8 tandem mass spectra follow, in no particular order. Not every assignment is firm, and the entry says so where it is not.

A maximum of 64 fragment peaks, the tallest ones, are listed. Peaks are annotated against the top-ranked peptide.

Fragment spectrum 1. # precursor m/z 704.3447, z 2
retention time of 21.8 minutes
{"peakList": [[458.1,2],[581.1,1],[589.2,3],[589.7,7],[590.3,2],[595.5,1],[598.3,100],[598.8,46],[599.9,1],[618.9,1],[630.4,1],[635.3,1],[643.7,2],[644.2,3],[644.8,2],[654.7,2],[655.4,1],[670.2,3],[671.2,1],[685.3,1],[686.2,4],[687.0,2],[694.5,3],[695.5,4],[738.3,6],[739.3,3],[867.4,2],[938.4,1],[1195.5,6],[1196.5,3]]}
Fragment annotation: 738.3 [y(6)], 1195.5 [y(11)], 598.3 [y(11)(2+)], 670.2 [b(7)], 589.2 [y(11)-18(2+)], 695.5 [prec-18(2+)], 671.2 [b(7) 13C], 1196.5 [y(11) 13C]
Peptide: VLPGCAEPWNHGK
Reliability: high, 90%
Mass error: -1.2 ppm
Bond coverage: 2 of 12
From protein: Immunoglobulin heavy constant alpha 1 (IGHA1, P01876)
Residues: 188-200

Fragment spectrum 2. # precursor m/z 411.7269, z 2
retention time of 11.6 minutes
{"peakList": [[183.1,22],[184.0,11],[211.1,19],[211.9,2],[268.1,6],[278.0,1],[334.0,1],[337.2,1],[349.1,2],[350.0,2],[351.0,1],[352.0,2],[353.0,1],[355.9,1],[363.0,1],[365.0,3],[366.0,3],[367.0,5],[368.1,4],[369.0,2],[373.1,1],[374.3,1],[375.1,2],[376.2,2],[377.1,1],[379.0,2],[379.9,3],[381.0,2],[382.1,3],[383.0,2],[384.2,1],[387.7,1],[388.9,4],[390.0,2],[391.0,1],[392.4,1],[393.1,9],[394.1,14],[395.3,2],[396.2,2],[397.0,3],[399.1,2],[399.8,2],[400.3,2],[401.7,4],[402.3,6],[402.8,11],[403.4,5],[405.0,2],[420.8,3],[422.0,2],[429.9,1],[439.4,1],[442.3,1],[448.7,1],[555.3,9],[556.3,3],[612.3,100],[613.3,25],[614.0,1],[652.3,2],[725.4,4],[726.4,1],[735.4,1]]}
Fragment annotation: none made
Peptide: no confident match

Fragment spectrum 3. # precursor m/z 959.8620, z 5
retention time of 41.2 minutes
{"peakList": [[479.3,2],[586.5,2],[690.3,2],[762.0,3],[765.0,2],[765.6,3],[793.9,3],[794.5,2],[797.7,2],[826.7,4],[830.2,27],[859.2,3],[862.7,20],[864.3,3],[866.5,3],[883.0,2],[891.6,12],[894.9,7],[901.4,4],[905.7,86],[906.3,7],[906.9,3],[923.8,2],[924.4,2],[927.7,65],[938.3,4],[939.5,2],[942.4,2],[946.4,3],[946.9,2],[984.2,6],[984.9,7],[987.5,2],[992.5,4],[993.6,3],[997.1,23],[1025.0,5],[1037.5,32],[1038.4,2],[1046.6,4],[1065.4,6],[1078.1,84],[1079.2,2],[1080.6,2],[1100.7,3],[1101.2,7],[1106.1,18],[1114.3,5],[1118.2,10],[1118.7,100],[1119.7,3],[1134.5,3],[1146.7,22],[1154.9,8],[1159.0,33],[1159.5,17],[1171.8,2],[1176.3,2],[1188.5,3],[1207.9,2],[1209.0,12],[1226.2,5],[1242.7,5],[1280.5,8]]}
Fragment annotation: none made
Peptide: unidentified

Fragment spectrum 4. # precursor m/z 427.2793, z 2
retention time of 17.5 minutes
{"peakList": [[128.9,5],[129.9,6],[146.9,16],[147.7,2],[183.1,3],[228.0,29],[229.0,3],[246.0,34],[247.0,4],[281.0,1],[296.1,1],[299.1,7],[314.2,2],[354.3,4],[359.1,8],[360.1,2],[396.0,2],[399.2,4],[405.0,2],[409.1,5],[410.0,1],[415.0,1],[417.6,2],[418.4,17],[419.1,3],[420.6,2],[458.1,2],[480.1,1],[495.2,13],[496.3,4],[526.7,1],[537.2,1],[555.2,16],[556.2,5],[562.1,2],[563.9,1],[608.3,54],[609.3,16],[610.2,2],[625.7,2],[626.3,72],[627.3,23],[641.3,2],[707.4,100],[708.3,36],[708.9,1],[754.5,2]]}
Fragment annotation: none made
Peptide: unknown

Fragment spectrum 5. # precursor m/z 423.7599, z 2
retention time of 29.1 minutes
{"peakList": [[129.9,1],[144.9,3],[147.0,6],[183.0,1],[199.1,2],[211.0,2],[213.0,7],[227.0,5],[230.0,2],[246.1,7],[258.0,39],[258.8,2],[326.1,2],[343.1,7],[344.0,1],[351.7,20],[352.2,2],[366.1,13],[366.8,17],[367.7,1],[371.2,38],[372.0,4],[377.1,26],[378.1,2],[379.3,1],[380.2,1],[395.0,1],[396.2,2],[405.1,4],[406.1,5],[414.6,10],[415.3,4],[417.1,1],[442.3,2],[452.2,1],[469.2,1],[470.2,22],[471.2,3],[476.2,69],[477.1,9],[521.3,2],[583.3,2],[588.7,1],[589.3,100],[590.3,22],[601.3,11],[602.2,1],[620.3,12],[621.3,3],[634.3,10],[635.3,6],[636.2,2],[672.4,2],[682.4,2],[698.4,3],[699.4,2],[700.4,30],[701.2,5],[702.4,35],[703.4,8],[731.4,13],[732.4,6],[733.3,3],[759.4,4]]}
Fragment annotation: 147.0 [y(1) +K], 406.1 [y(3) +KM], 620.3 [y(5) +VD], 227.0 [b(2) +IL], 700.4 [b(6)], 199.1 [a(2)], 414.6 [prec-18(2+)], 621.3 [y(5) 13C], 701.2 [b(6) 13C]
Peptide: ILVDKMK
Reliability: low, 55%

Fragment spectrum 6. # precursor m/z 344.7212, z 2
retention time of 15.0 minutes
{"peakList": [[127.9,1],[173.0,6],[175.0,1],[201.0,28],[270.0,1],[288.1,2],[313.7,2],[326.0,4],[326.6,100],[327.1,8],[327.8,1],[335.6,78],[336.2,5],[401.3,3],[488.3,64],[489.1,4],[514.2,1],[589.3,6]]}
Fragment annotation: none made
Peptide: unidentified

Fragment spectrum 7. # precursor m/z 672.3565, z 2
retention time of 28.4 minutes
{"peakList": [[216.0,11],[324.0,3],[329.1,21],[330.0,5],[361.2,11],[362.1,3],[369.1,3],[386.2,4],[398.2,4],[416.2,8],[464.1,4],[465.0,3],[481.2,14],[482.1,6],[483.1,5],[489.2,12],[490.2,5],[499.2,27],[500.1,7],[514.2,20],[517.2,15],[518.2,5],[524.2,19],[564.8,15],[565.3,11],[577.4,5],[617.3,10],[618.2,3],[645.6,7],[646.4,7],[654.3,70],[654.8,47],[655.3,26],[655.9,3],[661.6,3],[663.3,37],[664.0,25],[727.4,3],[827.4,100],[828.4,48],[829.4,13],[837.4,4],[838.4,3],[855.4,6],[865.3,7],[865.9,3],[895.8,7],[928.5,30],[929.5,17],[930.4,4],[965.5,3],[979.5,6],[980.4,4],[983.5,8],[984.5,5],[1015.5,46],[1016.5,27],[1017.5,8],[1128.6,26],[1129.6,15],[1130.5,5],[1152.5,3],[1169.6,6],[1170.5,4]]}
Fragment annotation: 361.2 [y(2) +WR], 489.2 [y(3) +Q], 617.3 [y(4) +Q], 827.4 [y(6) +PL], 928.5 [y(7) +T], 1015.5 [y(8) +S], 1128.6 [y(9) +L], 564.8 [y(9)(2+)], 216.0 [b(2) +SQ], 329.1 [b(3) +L], 416.2 [b(4) +S], 517.2 [b(5) +T], 727.4 [b(7) +PL], 855.4 [b(8) +Q], 983.5 [b(9) +Q], 1169.6 [b(10) +W], 398.2 [b(4)-18], 499.2 [b(5)-18], 837.4 [b(8)-18], 965.5 [b(9)-18], 1152.5 [b(10)-17], 663.3 [prec-18(2+)], 362.1 [y(2) 13C], 490.2 [y(3) 13C], 518.2 [b(5) 13C], 618.2 [y(4) 13C], 828.4 [y(6) 13C], 929.5 [y(7) 13C], 984.5 [b(9) 13C], 1016.5 [y(8) 13C], 1129.6 [y(9) 13C], 1170.5 [b(10) 13C]
Peptide: SQLSTPLQQWR
Reliability: very high, 99%
Mass error: -0.7 ppm
Bond coverage: 8 of 10

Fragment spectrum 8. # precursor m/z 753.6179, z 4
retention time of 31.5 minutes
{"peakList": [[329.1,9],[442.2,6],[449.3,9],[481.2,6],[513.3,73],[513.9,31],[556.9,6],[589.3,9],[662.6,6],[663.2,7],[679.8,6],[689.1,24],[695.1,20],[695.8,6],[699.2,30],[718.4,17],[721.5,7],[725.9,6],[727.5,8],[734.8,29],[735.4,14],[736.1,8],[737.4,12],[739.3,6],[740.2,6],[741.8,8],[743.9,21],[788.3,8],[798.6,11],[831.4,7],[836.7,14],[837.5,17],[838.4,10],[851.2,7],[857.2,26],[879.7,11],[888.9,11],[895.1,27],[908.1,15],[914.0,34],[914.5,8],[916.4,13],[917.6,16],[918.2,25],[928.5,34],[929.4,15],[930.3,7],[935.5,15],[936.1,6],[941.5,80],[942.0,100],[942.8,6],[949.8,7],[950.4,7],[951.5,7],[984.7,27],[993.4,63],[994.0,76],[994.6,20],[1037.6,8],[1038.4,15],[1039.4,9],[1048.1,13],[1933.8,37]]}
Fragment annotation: 329.1 [y(3) +GPR], 442.2 [y(4) +L], 589.3 [y(5) +M(ox)], 718.4 [y(6) +E], 831.4 [y(7) +L], 928.5 [y(8) +P], 513.3 [y(9)(2+) +P], 1048.1 [y(19)(2+)], 699.2 [y(19)(3+)], 741.8 [y(20)(3+) +K], 798.6 [y(22)(3+) +GL], 879.7 [y(24)(3+) +QD], 918.2 [y(25)(3+) +D], 788.3 [b(8)], 916.4 [b(9) +K], 950.4 [b(18)(2+)], 993.4 [b(19)(2+) +S], 695.1 [b(20)(3+) +P], 857.2 [b(24)(3+)], 895.1 [b(25)(3+) +L], 914.0 [b(26)(3+) +G], 984.7 [b(19)-18(2+)], 929.4 [y(8) 13C]
Peptide: GMADQDGLKPTIDKPSEDSPPLEM(ox)LGPR via the M+1 peak
Reliability: high, 90%
Bond coverage: 14 of 27
From protein: Inter-alpha-trypsin inhibitor heavy chain H1 (ITIH1, P19827)
Residues: 613-640

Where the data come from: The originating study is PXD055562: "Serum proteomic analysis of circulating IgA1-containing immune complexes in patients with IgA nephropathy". organism=Homo sapiens. The study asks which serum proteins travel with IgA1 in circulating immune complexes in IgA nephropathy. Serum IgA1 from patients and healthy controls was purified and separated by size exclusion chromatography into three molecular forms: immune complexes, polymeric IgA1 and monomeric IgA1. Each form was proteolytically digested and its proteome profiled by LC-MS. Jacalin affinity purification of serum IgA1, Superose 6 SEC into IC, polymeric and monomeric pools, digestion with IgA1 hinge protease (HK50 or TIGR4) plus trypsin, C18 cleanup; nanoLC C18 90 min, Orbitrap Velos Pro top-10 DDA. Proteolytic enzyme: trypsin. The instrument in this experiment was LTQ Orbitrap Velos. Fragment masses are of low resolution, good to about 0.5 m/z.